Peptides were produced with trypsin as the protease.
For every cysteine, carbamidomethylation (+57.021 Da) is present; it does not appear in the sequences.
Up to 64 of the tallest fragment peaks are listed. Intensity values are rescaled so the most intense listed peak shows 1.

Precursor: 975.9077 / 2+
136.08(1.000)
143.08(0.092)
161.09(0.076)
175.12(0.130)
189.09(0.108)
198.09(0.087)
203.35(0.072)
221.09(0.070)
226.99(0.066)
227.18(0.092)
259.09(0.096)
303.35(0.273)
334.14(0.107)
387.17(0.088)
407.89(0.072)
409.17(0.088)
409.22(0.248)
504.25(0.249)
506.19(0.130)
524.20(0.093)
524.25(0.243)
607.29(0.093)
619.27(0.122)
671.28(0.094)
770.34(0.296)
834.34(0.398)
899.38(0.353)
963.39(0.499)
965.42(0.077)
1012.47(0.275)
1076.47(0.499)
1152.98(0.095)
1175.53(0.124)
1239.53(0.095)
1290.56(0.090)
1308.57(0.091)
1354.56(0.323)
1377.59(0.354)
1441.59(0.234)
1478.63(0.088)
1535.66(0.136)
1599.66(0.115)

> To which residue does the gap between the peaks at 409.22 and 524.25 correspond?
Gap 115.03: aspartate (D), residue mass 115.03.

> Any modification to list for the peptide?
Yes - oxidation on M12.

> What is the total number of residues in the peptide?
The peptide has 16 residues.

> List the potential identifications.
STYGTSDYLEYM(ox)DSFR
Reliability: near certain, 99%

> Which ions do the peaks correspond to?
136.08	immonium Y
161.09	a2
175.12	y1
189.09	b2
221.09	int. YG
334.14	b3-H2O
409.17	b4
409.22	y3
524.25	y4
607.29	y5-CH4SO
671.28	y5
770.34	y6-CH4SO
834.34	y6
899.38	y7-CH4SO
963.39	y7
1012.47	y8-CH4SO
1076.47	y8
1175.53	y9-CH4SO
1239.53	y9
1290.56	y10-CH4SO
1354.56	y10
1377.59	y11-CH4SO
1441.59	y11
1535.66	y13-CH4SO
1599.66	y13

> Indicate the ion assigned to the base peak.
m/z 136.08 is due to immonium Y, that is, the immonium ion of tyrosine.

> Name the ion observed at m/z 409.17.
What appears at m/z 409.17 is b4, namely the first 4 residues (STYG), charge 1+.

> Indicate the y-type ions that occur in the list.
y1, y3, y4, y5, y6, y7, y8, y9, y10, y11 and y13.